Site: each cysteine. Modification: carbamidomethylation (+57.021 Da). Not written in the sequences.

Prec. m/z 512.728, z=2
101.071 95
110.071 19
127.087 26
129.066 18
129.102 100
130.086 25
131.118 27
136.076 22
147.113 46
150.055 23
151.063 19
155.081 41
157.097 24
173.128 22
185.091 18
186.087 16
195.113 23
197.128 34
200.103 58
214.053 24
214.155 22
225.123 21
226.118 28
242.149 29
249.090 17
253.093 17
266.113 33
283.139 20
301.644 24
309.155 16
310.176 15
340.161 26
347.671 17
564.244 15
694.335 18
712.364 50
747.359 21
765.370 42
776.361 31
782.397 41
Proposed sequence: TM[+15.9949]AM[+15.9949]FTYK
Reliability: strong, 90%
Next best: none found
Modifications: oxidation on M2 and oxidation on M4
Theoretical neutral mass: 1023.4405 Da
Cleavages seen: 3 of 7
Fragment ions: y1 at 147.113, y2 at 310.176, y6 at 776.361, b2 at 249.090, y1-H2O at 129.102, y1-NH3 at 130.086, y6-CH4SO at 712.364, b2-CH4SO at 185.091, imm(Y) at 136.076

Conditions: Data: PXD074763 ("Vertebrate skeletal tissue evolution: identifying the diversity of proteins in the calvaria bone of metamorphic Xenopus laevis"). Material from Xenopus laevis was analysed. Recorded for this sample: material: calvaria bone (frontoparietal); time: stage NF60 (metamorphic tadpole). The proteins underwent trypsin digestion. Note that the data were acquired on Q Exactive HF-X with HCD fragmentation.